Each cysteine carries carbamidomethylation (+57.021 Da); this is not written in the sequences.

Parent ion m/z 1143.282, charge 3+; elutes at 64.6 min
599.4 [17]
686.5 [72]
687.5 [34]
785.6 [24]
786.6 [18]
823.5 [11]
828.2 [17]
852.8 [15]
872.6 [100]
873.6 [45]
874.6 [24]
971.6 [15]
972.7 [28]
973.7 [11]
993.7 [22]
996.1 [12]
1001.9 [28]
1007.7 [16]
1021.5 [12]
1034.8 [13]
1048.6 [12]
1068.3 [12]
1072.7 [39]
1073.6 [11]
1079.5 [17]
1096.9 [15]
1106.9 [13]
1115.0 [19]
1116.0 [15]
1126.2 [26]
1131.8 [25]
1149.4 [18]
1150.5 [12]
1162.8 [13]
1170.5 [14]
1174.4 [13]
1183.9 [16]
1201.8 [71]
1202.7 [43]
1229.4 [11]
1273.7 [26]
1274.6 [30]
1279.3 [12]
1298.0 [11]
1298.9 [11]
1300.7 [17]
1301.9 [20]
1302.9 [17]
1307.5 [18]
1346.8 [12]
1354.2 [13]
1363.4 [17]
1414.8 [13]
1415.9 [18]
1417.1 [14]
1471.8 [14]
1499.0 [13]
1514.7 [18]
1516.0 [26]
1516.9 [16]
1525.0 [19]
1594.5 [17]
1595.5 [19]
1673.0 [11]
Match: LKPPFPANVGLYGCPTTVTNVETVSVSPTILR
Posterior probability: 90%
Modifications: only the fixed ones | Calculated monoisotopic mass: 3426.8221 Da | Matched intensity: 45% | Cleavages seen: 10 of 31 | Residues the ladder does not order: L1-V18, P28-R32
Ion assignments:
599.4 → y5
686.5 → y6
785.6 → y7
872.6 → y8
971.6 → y9
1072.7 → y10
1201.8 → y11
1300.7 → y12
1414.8 → y13
1516.0 → y14
1007.7 → b19 2+
1229.4 → b23 2+
993.7 → a10
1514.7 → b14 or b29 2+
687.5 → y6 isotope
873.6 → y8 isotope
1073.6 → y10 isotope
1202.7 → y11 isotope
1516.9 → y14 isotope

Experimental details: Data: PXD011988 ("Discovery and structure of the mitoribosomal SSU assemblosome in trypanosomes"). Taxonomy: Trypanosoma brucei brucei TREU927. Affinity-purified small subunit assembly intermediate of the Trypanosoma brucei mitochondrial ribosome was analysed by LC-MS/MS to inventory mitoribosomal proteins and maturation factors. The inventory supported a cryo-EM structure. No comparison groups are designed. The digestion used trypsin. Instrument: LTQ Orbitrap Elite. MS2 resolution: low (0.5 m/z tolerance).